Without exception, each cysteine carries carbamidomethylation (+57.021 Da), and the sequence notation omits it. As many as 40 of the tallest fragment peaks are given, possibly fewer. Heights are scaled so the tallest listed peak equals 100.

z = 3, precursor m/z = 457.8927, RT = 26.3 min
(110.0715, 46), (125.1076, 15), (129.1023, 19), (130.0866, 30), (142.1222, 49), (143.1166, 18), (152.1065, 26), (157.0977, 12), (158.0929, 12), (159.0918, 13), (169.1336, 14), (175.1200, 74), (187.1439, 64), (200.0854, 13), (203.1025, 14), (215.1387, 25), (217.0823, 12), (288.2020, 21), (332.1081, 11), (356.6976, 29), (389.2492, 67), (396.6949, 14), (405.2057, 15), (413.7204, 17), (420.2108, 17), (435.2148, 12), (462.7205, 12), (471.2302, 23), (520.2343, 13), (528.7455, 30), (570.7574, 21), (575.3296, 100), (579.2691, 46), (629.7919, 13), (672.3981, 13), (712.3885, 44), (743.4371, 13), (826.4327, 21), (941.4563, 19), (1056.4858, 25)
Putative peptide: LTTDDNHWTLR
How sure: 99%
Formula: C59H90N18O20
Calculated mass: 1370.6579 Da
Cleavages seen: 10 of 10
Stretches of unproven order: none
Identified fragments: y4 (575.3296) | y1 (175.1200) | y3 (389.2492) | a2 (187.1439) | y9++ (579.2691) | immonium H (110.0715) | y5 (712.3885) | y8++ (528.7455) | y5++ (356.6976) | y8 (1056.4858) | b2 (215.1387) | y7++ (471.2302) | y2 (288.2020) | y6 (826.4327) | y9-NH3++ (570.7574) | y7 (941.4563) | y6++ (413.7204) | y6-NH3++ (405.2057) | int. TT (203.1025) | immonium W (159.0918) | y10++ (629.7919) | y8-NH3++ (520.2343) | int. TD (217.0823) | y1-NH3 (158.0929) | y7-NH3++ (462.7205) | int. TDD (332.1081)

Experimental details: Proteolytic enzyme: trypsin. Mass spectrometer Q Exactive, fragmentation HCD.